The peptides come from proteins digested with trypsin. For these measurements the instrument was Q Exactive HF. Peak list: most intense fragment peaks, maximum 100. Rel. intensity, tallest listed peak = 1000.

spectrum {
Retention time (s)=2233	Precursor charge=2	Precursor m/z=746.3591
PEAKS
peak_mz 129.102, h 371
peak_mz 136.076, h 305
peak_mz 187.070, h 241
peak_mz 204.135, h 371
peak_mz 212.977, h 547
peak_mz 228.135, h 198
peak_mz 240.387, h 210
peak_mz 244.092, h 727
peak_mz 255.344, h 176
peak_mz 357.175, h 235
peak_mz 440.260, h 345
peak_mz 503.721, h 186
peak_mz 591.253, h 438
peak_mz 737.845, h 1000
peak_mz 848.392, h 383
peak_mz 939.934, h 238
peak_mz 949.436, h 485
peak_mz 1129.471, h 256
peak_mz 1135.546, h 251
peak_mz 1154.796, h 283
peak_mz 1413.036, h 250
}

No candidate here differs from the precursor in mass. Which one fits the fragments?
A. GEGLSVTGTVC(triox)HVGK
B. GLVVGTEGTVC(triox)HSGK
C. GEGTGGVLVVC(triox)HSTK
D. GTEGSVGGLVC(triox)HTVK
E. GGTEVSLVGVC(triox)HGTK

Best fit: A
b and y ions matched to peaks: 9 for A, 1 for B, 2 for C, 0 for D and 1 for E.

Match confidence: strong
Peaks accounted for: 737.85 -> parent-NH3++, 244.09 -> b3, 949.44 -> y9, 591.25 -> y5, 848.39 -> y8, 129.10 -> y1-H2O, 204.14 -> y2, 440.26 -> y4, 1135.55 -> y11, 187.07 -> b2, 357.18 -> b4